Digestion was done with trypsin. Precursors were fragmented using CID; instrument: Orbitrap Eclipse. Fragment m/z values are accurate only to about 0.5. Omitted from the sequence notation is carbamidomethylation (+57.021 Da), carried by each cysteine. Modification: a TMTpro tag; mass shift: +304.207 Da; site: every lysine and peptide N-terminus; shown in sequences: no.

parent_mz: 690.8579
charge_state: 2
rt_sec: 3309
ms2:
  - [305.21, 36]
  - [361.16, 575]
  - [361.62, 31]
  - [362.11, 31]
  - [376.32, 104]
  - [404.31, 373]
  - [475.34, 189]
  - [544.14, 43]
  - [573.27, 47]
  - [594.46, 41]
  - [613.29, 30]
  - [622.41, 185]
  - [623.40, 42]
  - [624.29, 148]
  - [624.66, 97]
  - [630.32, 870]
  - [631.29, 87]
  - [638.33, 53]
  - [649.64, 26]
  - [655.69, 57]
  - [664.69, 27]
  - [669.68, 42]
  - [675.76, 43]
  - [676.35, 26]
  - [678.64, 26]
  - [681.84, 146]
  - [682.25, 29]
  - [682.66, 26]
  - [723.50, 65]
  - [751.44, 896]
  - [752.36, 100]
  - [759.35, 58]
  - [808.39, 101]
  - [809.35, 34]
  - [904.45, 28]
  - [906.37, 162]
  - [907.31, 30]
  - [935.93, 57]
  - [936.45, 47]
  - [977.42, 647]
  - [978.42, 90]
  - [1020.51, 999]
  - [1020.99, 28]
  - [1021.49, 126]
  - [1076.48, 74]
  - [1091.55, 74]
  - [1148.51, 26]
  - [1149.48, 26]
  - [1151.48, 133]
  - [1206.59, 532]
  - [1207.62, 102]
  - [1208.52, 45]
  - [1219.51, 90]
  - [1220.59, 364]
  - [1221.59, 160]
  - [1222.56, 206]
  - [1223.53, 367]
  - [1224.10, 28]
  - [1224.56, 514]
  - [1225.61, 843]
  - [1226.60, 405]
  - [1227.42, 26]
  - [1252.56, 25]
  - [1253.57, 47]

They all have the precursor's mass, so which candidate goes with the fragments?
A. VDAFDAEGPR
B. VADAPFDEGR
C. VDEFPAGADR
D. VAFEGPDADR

It is D, VAFEGPDADR. Matched b and y ions per candidate: 3 for A, 9 for B, 6 for C and 14 for D.

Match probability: 99%
Fragment ions: y3 361.16; a1 376.32; b1 404.31; b2 475.34; y5 573.27; a3 594.46; y6-NH3 613.29; b3 622.41; b3 isotope 623.40; y6 630.32; y6 isotope 631.29; prec-H2O++ 681.84; a4 723.50; b4 751.44; b4 isotope 752.36; y7 759.35; b5 808.39; b5 isotope 809.35; y8 906.37; y8 isotope 907.31; y9 977.42; y9 isotope 978.42; b7 1020.51; b8 1091.55; b9 1206.59; b9 isotope 1207.62